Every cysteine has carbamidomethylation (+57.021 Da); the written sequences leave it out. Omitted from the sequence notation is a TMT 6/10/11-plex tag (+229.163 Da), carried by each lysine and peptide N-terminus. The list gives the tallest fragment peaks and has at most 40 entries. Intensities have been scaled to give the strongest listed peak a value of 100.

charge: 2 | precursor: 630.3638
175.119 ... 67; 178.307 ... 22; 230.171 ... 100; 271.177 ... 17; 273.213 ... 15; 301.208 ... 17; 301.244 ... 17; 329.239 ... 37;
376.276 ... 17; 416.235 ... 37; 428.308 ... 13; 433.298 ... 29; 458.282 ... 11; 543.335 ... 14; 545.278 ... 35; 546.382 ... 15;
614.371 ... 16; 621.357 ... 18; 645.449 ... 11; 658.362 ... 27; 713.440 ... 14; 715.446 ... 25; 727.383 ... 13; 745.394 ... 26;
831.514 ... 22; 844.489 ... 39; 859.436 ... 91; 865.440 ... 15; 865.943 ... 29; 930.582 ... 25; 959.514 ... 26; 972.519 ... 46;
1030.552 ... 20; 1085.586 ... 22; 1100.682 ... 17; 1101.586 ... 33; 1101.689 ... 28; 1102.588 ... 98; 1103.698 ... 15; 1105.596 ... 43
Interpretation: ADEISNIIR 0.99
Modified residues: only the fixed ones | Formula: C51[13C]4H95N14[15N]O18 | Precursor mass error: +3.7 ppm | Bond coverage: 8 of 8 | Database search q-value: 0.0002 | From protein: ATP synthase subunit alpha, chloroplastic (atpA, P56757) | Position in protein: 6-14 | Observed mass: 1258.713 Da | Residues whose order the peaks leave open: none
Fragment matches:
175.119 ... 67 (y(1)); 178.307 ... 22 (?); 230.171 ... 100 (intact tag); 271.177 ... 17 (y(2)-NH3); 273.213 ... 15 (a(1)); 301.208 ... 17 (b(1)); 301.244 ... 17 (?); 329.239 ... 37 (?);
376.276 ... 17 (?); 416.235 ... 37 (b(2)); 428.308 ... 13 (?); 433.298 ... 29 (?); 458.282 ... 11 (?); 543.335 ... 14 (?); 545.278 ... 35 (b(3)); 546.382 ... 15 (?);
614.371 ... 16 (?); 621.357 ... 18 (precursor-H2O++); 645.449 ... 11 (?); 658.362 ... 27 (b(4)); 713.440 ... 14 (?); 715.446 ... 25 (y(6)); 727.383 ... 13 (b(5)-H2O); 745.394 ... 26 (b(5));
831.514 ... 22 (?); 844.489 ... 39 (y(7)); 859.436 ... 91 (b(6)); 865.440 ... 15 (?); 865.943 ... 29 (?); 930.582 ... 25 (?); 959.514 ... 26 (y(8)); 972.519 ... 46 (b(7));
1030.552 ... 20 (?); 1085.586 ... 22 (?); 1100.682 ... 17 (?); 1101.586 ... 33 (?); 1101.689 ... 28 (?); 1102.588 ... 98 (?); 1103.698 ... 15 (?); 1105.596 ... 43 (?)
Likely interfering peptide: VVGEVLGK (2+, m/z 629.91): y(1) 376.276, b(2) 428.308, y(2) 433.298, y(3) 546.382, b(4) 614.371, y(4) 645.449, b(5) 713.440, y(6) 831.514, y(7) 930.582

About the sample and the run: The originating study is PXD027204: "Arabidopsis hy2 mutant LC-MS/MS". The sample material stems from Arabidopsis thaliana. The sample was digested using trypsin. Measured on Orbitrap Fusion Lumos (HCD).